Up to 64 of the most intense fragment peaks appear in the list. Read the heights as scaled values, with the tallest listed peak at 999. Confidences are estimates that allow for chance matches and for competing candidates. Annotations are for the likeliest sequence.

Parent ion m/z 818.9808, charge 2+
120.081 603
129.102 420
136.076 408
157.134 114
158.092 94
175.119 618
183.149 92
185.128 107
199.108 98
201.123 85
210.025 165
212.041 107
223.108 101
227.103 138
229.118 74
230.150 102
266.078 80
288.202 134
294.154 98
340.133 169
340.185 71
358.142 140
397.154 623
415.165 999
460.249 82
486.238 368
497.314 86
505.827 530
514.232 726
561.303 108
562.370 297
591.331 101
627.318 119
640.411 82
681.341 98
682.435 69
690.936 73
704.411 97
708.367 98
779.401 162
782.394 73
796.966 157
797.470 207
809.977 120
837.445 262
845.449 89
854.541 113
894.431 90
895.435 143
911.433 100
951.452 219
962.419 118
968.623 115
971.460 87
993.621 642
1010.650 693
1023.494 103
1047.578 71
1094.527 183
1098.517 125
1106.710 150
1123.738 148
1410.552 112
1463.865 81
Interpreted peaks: y(1) +R 175.119 | y(2) +L 288.202 | y(9) 1010.650 | y(9)++ 505.827 | y(10) +L 1123.738 | y(10)++ 562.370 | y(12)++ +GV 640.411 | y(13)++ +T 690.936 | b(3) +C(+39.99)IT 358.142 | b(4) +G 415.165 | b(5) +V 514.232 | b(6) +L 627.318 | y(1)-NH3 158.092 | y(6)-NH3 682.435 | y(9)-NH3 993.621 | y(9)-NH3++ 497.314 | y(10)-NH3 1106.710 | b(3)-H2O 340.133 | b(4)-H2O 397.154 | a(5) 486.238 | prec-H2O++ 809.977 | int. LA-CO 157.134 | int. LA 185.128 | int. PT 199.108
Top candidate: C(+39.99)ITGVLPTLAALRLR
Estimated confidence: likely
Lower-ranked matches: none found
Measured neutral mass: 1635.947 Da

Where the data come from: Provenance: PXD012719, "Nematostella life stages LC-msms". The sample material stems from Nematostella vectensis. The peptides come from proteins digested with trypsin. Mass spectrometer Q Exactive, fragmentation HCD.